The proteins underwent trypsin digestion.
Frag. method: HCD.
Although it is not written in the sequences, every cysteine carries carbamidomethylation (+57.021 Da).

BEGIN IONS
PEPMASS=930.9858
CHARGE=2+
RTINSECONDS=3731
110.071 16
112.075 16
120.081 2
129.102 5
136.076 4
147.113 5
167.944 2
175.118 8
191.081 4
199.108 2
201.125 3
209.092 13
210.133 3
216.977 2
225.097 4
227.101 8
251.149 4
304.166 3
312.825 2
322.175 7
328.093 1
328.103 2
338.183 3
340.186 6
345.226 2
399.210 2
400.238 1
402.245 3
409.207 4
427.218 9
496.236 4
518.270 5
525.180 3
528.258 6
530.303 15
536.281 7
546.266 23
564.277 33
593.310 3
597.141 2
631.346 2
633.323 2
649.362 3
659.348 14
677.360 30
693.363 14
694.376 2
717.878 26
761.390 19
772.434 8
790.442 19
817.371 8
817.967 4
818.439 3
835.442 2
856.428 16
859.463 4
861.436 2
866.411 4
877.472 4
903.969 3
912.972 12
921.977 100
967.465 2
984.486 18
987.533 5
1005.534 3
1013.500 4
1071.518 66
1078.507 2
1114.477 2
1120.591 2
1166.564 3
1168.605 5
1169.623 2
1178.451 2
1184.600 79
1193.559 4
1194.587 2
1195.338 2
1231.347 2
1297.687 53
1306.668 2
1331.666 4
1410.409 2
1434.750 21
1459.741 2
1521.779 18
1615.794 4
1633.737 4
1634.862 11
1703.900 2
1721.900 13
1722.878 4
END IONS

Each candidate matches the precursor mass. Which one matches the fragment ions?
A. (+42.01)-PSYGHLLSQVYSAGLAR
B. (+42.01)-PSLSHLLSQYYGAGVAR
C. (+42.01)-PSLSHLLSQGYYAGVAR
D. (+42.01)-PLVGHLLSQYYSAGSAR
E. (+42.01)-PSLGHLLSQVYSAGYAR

B
Matches among the b and y ions: 6 for A, 27 for B, 25 for C, 4 for D and 9 for E.

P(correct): 99%
Peaks accounted for: H immonium (110.071) | a1 (112.075) | Y immonium (136.076) | y1 (175.118) | a2 (199.108) | b2-18 (209.092) | internal-SH (225.097) | b2 (227.101) | internal-HL (251.149) | b3-18 (322.175) | internal-LSH (338.183) | b3 (340.186) | y3 (345.226) | y4 (402.245) | b4-18 (409.207) | b4 (427.218) | y6 (530.303) | a5 (536.281) | b5-18 (546.266) | b5 (564.277) | a6 (649.362) | b6-18 (659.348) | b6 (677.360) | y7 (693.363) | y13^2 (717.878) | y14^2 (761.390) | b7-18 (772.434) | b7 (790.442) | y8 (856.428) | b8-18 (859.463) | b8 (877.472) | parent-18^2 (921.977) | y9-17 (967.465) | y9 (984.486) | b9-18 (987.533) | b9 (1005.534) | y10 (1071.518) | b10 (1168.605) | y11 (1184.600) | y12 (1297.687) | b11 (1331.666) | y13 (1434.750) | y14 (1521.779) | b15 (1615.794) | y15 (1634.862) | y16-18 (1703.900) | y16 (1721.900)